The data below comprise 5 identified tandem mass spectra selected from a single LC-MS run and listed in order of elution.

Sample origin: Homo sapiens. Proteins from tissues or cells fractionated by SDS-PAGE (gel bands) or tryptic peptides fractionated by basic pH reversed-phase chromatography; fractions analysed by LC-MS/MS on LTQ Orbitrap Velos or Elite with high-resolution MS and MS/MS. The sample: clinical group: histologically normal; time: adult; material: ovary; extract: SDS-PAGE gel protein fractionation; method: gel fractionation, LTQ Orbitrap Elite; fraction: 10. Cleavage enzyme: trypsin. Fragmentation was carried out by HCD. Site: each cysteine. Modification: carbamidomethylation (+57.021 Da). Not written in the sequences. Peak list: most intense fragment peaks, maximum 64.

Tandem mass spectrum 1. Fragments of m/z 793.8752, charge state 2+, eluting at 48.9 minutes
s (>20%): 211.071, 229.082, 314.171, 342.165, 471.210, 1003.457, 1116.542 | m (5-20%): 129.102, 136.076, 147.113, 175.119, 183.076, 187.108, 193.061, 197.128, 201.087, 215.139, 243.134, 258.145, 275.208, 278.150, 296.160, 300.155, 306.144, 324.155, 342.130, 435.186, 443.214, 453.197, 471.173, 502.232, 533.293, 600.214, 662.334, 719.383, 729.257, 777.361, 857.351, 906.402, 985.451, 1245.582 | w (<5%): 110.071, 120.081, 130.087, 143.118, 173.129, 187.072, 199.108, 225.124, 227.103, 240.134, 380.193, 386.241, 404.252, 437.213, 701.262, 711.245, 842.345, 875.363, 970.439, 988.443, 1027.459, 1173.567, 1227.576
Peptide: (ac)-EGLELPEDEEEKK
Probability: 0.99
Competing matches: -
Bond coverage: 11 of 12 | Order taken from the database: E1-G2
Explained peaks: 129.102 y1-H2O+, 130.087 y1-NH3+, 147.113 y1+, 199.108 PE-CO internal, 201.087 a2+, 211.071 b2-H2O+, 215.139 LE-CO internal, 225.124 LE-H2O internal, 227.103 PE internal, 229.082 b2+, 240.134 EK-H2O internal, 243.134 LE internal, 258.145 EK internal, 275.208 y2+, 300.155 GLE internal, 314.171 a3+, 324.155 b3-H2O+, 342.130 PED internal, 342.165 b3+, 386.241 y3-H2O+, 404.252 y3+, 443.214 a4+, 453.197 b4-H2O+, 471.173 PEDE internal, 471.210 b4+, 502.232 y8++, 533.293 y4+, 600.214 PEDEE internal, 662.334 y5+, 729.257 PEDEEE internal, 777.361 y6+, 906.402 y7+, 985.451 y8-H2O+, 1003.457 y8+, 1116.542 y9+, 1227.576 y10-H2O+, 1245.582 y10+

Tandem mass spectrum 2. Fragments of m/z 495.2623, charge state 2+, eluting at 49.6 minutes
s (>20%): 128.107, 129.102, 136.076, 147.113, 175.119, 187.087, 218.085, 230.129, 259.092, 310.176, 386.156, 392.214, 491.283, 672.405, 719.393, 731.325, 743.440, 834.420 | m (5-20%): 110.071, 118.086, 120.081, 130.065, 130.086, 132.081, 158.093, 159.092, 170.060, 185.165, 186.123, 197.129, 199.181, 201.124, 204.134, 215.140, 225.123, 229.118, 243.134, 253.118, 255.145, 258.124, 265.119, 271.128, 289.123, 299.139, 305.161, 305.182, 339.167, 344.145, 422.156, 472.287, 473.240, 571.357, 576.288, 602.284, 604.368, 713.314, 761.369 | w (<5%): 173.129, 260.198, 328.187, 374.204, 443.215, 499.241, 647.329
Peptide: (ac)-LDDLVSTGK
Probability: 0.99
Competing matches: -
Bond coverage: 8 of 8 | Order taken from the database: none
Explained peaks: 128.107 a1+, 129.102 y1-H2O+, 130.086 y1-NH3+, 147.113 y1+, 186.123 y2-H2O+, 204.134 y2+, 243.134 a2+, 253.118 b2-H2O+, 271.128 b2+, 305.182 y3+, 328.187 DLV internal, 344.145 DDL internal, 374.204 y4-H2O+, 386.156 b3+, 392.214 y4+, 443.215 DDLV internal, 491.283 y5+, 499.241 b4+, 604.368 y6+, 719.393 y7+, 834.420 y8+

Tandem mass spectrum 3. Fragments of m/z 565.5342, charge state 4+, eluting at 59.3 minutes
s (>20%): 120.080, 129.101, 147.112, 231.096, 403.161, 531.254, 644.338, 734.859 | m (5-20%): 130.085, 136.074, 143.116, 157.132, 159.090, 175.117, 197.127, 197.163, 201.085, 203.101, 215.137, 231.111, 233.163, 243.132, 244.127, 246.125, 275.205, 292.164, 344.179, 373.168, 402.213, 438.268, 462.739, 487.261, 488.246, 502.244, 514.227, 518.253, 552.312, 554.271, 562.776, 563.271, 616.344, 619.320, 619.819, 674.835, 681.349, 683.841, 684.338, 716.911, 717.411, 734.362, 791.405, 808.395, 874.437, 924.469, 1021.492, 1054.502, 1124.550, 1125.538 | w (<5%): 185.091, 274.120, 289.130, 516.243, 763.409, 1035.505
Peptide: KCLELFTELAEDKENYKK selected as M+1
Probability: 0.90
Competing matches: -
Bond coverage: 14 of 17 | Order taken from the database: K1-C2, A10-E11, D12-K13
Explained peaks: 120.080 imm F, 129.101 y1-H2O+, 130.085 y1-NH3+, 136.074 imm Y, 147.112 y1+, 201.085 AE internal, 203.101 TE-CO internal, 215.137 LE-CO internal, 231.096 TE internal, 243.132 LE internal, 244.127 DK internal, 246.125 CL-CO internal, 274.120 CL internal, 275.205 y2+, 289.130 b2+, 292.164 YK internal, 344.179 TEL internal, 373.168 EDK internal, 402.213 b3+, 403.161 CLE internal, 438.268 y3+, 462.739 y7++, 502.244 b8-H2O++, 514.227 b4-NH3+, 516.243 CLEL internal, 518.253 y8-H2O++, 531.254 b4+, 552.312 y4+, 562.776 y9++, 616.344 a5+, 619.320 y10++, 619.819 y10++ isotope, 644.338 b5+, 674.835 y11-H2O++, 681.349 y5+, 683.841 y11++, 684.338 y11++ isotope, 734.362 y12++, 734.859 y12++ isotope, 763.409 a6+, 791.405 b6+, 874.437 b7-H2O+, 924.469 y7+, 1021.492 b8+, 1035.505 y8-H2O+, 1124.550 y9+

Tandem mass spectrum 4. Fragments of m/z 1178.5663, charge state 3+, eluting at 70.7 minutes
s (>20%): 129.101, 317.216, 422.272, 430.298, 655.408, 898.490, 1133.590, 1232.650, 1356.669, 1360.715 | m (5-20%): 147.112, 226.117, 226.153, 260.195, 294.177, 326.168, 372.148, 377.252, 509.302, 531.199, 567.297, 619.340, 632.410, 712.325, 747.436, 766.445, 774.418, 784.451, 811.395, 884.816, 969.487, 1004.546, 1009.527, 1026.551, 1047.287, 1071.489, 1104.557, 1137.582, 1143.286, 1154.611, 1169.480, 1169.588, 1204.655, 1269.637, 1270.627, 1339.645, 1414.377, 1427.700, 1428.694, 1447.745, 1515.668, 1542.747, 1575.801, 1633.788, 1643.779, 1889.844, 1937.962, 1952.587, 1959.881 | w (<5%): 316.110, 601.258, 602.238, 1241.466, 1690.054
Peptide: KPPVPLDWAEVQSQGEETN(deam)ASDQQNEPQLGLK
Probability: 0.95
Competing matches: -
Bond coverage: 23 of 31 | Order taken from the database: K1-P2, P3-V4, P5-L6, W8-A9, G15-E17, T18-N19, P27-Q28
Explained peaks: 129.101 y1-H2O+, 147.112 y1+, 226.117 PQ internal, 226.153 b2+, 260.195 y2+, 294.177 PPV internal, 316.110 GEE internal, 317.216 y3+, 326.168 PLD internal, 372.148 DQQ internal, 422.272 b4+, 430.298 y4+, 509.302 PQLGL internal, 567.297 b10++, 619.340 PPVPLD internal, 632.410 b6+, 655.408 y6+, 712.325 PLDWAE internal, 747.436 b7+, 766.445 y7-H2O+, 784.451 y7+, 898.490 y8+, 1004.546 b9+, 1009.527 y9-NH3+, 1026.551 y9+, 1133.590 b10+, 1137.582 y10-NH3+, 1154.611 y10+, 1204.655 a11+, 1232.650 b11+, 1269.637 y11+, 1339.645 y12-NH3+, 1356.669 y12+, 1360.715 b12+, 1427.700 y13+, 1428.694 y13+ isotope, 1447.745 b13+, 1575.801 b14+, 1643.779 y15+

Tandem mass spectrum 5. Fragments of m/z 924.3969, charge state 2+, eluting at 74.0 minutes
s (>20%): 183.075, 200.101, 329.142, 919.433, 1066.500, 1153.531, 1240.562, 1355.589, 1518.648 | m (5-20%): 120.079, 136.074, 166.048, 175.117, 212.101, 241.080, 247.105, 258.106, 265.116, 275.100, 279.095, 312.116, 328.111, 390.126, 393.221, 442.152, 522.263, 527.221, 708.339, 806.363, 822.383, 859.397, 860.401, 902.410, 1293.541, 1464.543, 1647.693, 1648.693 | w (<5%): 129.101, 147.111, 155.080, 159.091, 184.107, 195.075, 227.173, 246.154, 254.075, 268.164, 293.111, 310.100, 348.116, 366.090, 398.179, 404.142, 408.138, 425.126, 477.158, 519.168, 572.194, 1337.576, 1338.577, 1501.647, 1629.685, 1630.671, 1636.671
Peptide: AQEYDSSFPNWEFAR selected as M+1
Probability: 0.90
Competing matches: -
Bond coverage: 13 of 14 | Order taken from the database: A1-Q2
Explained peaks: 120.079 imm F, 136.074 imm Y, 159.091 imm W, 175.117 y1+, 183.075 b2-NH3+, 184.107 PN-CO internal, 200.101 b2+, 212.101 PN internal, 246.154 y2+, 258.106 QE internal, 265.116 EY-CO internal, 275.100 EY-H2O internal, 279.095 YD internal, 293.111 EY internal, 312.116 b3-NH3+, 329.142 b3+, 390.126 EYD-H2O internal, 393.221 y3+, 398.179 PNW internal, 408.138 EYD internal, 522.263 y4+, 527.221 PNWE internal, 708.339 y5+, 822.383 y6+, 902.410 y7-NH3+, 919.433 y7+, 1066.500 y8+, 1153.531 y9+, 1240.562 y10+, 1337.576 y11-H2O+, 1338.577 y11-H2O+ isotope, 1355.589 y11+, 1518.648 y12+, 1629.685 y13-H2O+, 1630.671 y13-NH3+, 1647.693 y13+, 1648.693 y13+ isotope